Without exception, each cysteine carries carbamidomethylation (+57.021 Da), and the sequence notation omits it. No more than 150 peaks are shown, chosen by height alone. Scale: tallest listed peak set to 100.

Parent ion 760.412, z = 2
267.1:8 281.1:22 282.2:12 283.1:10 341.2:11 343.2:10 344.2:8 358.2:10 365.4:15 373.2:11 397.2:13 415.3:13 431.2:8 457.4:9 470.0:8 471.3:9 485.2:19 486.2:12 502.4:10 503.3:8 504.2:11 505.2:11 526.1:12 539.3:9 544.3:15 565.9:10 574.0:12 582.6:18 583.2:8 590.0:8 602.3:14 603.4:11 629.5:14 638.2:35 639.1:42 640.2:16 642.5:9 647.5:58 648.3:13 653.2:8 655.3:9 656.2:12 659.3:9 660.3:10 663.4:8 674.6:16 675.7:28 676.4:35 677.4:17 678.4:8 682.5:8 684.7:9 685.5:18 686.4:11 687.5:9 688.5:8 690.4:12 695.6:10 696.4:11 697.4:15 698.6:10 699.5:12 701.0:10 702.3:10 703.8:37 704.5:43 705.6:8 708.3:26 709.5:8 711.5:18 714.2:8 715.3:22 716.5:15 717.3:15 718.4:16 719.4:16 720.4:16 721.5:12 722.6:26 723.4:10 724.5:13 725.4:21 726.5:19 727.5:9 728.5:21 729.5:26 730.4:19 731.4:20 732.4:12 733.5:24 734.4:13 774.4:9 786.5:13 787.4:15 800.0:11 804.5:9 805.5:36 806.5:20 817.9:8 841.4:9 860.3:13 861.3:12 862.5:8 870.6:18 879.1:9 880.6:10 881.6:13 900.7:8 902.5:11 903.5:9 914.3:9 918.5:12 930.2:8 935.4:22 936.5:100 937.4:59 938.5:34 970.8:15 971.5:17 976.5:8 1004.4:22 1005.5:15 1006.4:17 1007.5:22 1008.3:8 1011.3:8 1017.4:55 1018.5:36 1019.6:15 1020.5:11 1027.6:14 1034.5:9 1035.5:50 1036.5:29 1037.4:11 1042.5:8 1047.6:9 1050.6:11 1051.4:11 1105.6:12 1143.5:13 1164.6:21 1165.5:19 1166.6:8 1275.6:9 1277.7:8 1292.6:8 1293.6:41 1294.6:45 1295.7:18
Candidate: ILEEVMEK(+4.03)ETYK(+4.03) 99%
Formula: C67H102[2H]8N14O23S; Intensity explained: 25%; Source protein: Endoplasmic reticulum junction formation protein lunapark (LNPK, Q9C0E8); Protein's organism: Homo sapiens; Measured neutral mass: 1518.809 Da; Order taken from the database: T10-K12
Peak assignments: 397.2: y3-H2O | 415.3: y3 | 485.2: b4 | 544.3: y4 | 647.5: y10^2+ | 676.4: y5 | 677.4: y5 isotope | 703.8: y11^2+ | 715.3: b6 | 805.5: y6 | 806.5: y6 isotope | 936.5: y7 | 937.4: y7 isotope | 976.5: b8 | 1035.5: y8 | 1036.5: y8 isotope | 1105.6: b9 | 1164.6: y9 | 1293.6: y10

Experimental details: Source organism: Homo sapiens. Experimental condition: strain: RPE-1; material: cell lysate; extract: GFP nanotrap immunoprecipitation; silac channels: GFP (light), GFP-SNX3 (medium), GFP-SNX12 (heavy). The sample was digested using trypsin. The instrument was LTQ Orbitrap Velos, and the fragmentation method was CID. Expect fragment mass errors of up to 0.5 m/z.